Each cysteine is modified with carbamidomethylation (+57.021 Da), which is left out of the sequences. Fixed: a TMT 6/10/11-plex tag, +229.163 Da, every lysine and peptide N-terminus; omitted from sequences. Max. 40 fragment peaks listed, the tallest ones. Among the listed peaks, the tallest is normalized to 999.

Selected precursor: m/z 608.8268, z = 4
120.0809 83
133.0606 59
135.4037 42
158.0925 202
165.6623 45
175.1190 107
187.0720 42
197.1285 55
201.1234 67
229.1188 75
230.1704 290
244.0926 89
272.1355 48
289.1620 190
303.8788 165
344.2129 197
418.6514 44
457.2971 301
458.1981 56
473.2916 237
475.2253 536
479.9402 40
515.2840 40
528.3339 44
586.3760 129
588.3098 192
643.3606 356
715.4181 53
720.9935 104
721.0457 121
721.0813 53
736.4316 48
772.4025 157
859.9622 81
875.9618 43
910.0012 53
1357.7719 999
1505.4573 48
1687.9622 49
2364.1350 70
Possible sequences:
1) NLADEIKDLMDQIGEGGR [high]
Elemental formula: C97[13C]8H176N26[15N]2O35S
Matched intensity: 78%
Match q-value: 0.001
Marked peaks:
m/z 175.1190: y1
m/z 289.1620: y3
m/z 475.2253: y5
m/z 588.3098: y6
m/z 344.2129: b1
m/z 457.2971: b2
m/z 528.3339: b3
m/z 643.3606: b4
m/z 772.4025: b5
m/z 1357.7719: b8
m/z 158.0925: y1-17
m/z 272.1355: y3-17
m/z 458.1981: y5-17
m/z 187.0720: internal AD
m/z 201.1234: internal DL-28
m/z 229.1188: internal DL
m/z 244.0926: internal DQ
m/z 473.2916: internal KD
m/z 586.3760: internal IKD
m/z 715.4181: internal DEIK
m/z 230.1704: whole tag

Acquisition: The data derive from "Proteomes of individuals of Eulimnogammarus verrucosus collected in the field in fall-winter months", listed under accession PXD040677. The digestion used trypsin. Data were collected on Q Exactive HF. Charge deconvolution was applied to those fragments whose charge was readable.